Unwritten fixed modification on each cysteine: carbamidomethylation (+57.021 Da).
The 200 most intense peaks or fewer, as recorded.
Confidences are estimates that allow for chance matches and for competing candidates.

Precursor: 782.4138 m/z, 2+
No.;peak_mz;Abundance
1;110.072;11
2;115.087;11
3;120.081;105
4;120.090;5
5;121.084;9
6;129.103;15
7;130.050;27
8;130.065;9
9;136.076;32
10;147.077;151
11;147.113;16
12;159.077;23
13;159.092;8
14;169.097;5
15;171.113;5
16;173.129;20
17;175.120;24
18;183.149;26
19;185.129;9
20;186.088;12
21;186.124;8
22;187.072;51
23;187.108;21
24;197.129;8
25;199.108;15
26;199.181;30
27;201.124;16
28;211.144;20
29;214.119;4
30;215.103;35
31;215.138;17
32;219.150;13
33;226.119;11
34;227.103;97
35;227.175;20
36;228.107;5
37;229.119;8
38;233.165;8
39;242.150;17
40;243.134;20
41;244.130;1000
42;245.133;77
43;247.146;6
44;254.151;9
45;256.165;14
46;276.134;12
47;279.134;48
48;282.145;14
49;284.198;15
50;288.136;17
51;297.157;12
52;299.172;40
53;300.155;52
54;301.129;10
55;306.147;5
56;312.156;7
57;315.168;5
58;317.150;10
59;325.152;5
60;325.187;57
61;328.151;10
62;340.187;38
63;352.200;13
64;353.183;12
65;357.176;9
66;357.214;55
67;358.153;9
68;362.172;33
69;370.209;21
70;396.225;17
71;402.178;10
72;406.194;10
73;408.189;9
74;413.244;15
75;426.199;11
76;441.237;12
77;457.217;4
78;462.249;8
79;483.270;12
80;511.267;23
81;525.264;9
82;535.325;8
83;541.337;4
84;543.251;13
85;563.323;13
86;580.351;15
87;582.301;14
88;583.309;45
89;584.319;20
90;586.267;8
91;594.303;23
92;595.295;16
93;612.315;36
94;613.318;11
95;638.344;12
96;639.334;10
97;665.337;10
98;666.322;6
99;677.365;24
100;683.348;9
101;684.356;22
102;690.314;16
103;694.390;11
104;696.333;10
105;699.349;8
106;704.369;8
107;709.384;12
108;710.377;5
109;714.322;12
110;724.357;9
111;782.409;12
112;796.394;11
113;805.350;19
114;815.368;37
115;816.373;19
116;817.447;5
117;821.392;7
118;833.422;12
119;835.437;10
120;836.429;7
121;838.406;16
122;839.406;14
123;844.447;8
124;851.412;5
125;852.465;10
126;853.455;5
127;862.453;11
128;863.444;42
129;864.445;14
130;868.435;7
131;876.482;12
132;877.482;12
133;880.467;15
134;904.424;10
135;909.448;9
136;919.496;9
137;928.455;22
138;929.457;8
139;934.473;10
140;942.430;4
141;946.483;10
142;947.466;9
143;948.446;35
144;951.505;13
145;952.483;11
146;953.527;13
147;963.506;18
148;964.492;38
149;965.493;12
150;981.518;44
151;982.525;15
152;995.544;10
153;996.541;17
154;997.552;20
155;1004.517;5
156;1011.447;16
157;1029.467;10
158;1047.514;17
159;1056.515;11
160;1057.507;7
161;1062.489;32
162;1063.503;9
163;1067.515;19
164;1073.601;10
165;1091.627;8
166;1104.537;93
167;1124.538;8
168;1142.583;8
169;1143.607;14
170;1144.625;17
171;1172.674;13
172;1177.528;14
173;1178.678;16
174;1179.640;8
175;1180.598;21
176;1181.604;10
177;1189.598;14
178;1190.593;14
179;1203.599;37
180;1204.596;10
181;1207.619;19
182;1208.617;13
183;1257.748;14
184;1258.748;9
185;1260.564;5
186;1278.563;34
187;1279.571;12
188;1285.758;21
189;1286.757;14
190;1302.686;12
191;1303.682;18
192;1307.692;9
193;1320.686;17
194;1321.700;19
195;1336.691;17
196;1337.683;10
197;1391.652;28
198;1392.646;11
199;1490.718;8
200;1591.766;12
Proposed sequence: QGIAPINWTPELPQ
Match probability: 0.99
Chemical formula: C72H110N18O21
Calculated monoisotopic mass: 1562.8093 Da
Bonds covered: 10 of 13
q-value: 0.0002
Organism: Photorhabdus laumondii
Observed mass: 1562.813 Da
Order taken from the database: Q1-G2, P5-I6, P10-E11
Matched peaks:
y1-NH3: 130.050
y1: 147.077
imm(W): 159.092
int. AP: 169.097
int. GI: 171.113
int. PI-CO: 183.149
int. IA: 185.129
b2: 186.088
int. TP: 199.108
int. PI: 211.144
int. EL-CO: 215.138
y2-H2O: 226.119
y2-NH3: 227.103
y2-NH3+i: 228.107
int. GIA: 242.150
int. EL: 243.134
y2: 244.130
y2+i: 245.133
b3-NH3: 282.145
int. WT: 288.136
b3: 299.172
int. NW: 301.129
int. PIN: 325.187
int. TPE: 328.151
y3-NH3: 340.187
b4-H2O: 352.200
b4-NH3: 353.183
y3: 357.214
b4: 370.209
int. APIN: 396.225
int. NWT: 402.178
int. TPEL: 441.237
int. PINW: 511.267
b6-NH3: 563.323
b6: 580.351
y5: 583.309
y5+i: 584.319
int. PINWT: 612.315
int. PINWT+i: 613.318
b7-NH3: 677.365
y6: 684.356
b7: 694.390
p^2: 782.409
a8: 852.465
a8+i: 853.455
b8-H2O: 862.453
b8-NH3: 863.444
b8-NH3+i: 864.445
b8: 880.467
a9: 953.527
b9-H2O: 963.506
b9-NH3: 964.492
b9-NH3+i: 965.493
b9: 981.518
b9+i: 982.525
b11-H2O: 1189.598
b11-H2O+i: 1190.593
b11: 1207.619
b11+i: 1208.617
b12-H2O: 1302.686
b12-NH3: 1303.682
b12: 1320.686
b12+i: 1321.700

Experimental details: Source organism: Photorhabdus laumondii. Protease for the digest: trypsin. MS used: Q Exactive.